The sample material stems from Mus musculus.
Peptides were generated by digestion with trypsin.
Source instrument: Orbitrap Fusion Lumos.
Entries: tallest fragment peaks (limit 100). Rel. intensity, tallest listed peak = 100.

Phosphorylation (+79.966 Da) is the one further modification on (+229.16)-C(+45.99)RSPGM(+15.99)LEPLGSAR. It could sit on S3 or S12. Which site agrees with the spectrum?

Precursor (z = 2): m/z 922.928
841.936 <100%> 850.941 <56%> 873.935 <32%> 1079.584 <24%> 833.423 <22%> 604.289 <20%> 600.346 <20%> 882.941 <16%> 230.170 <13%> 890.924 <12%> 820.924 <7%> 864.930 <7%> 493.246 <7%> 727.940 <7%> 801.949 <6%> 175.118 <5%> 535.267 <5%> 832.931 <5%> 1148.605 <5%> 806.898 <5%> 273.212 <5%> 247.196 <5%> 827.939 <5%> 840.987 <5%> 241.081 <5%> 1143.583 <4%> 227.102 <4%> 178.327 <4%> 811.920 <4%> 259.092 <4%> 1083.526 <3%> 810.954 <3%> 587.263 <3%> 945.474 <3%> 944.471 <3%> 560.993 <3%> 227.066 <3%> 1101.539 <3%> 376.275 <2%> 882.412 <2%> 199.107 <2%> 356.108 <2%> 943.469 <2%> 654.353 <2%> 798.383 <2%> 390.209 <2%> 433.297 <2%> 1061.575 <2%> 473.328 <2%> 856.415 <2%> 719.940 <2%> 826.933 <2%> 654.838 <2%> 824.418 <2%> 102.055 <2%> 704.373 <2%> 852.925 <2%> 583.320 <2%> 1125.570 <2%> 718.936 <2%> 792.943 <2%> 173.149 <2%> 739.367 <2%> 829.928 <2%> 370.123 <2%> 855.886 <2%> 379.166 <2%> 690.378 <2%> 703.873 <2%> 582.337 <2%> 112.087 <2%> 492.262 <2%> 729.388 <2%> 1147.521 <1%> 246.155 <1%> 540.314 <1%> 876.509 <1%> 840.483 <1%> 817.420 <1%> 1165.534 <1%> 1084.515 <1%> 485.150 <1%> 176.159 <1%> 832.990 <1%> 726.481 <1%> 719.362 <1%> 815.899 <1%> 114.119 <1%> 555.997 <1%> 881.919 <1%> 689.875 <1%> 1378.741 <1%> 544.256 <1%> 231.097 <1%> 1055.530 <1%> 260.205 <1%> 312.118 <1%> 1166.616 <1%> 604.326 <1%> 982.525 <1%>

The residue carrying it is S3: (+229.16)-C(+45.99)RS(+79.97)PGM(+15.99)LEPLGSAR. There is a fit between y4 at 390.209, y6 at 600.346 and y11 at 1143.583 and S3, and none between y4 at 390.209, y6 at 600.346 and y11 at 1143.583 and S12.

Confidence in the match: 99%
Ion assignments:
E immonium 102.055
R-NH3 immonium 112.087
y1 175.118
cleaved tag 230.170
y2 246.155
b1 379.166
y4 390.209
b2 535.267
y6-H2O 582.337
y6-NH3 583.320
y6 600.346
b3-H3PO4 604.289
y7 729.388
p-H3PO4++ 873.935
p-CH4SO++ 890.924
y10-CH4SO 982.525
y11-CH4SO 1079.584
y11-H2O 1125.570
y11 1143.583
b8-H3PO4 1147.521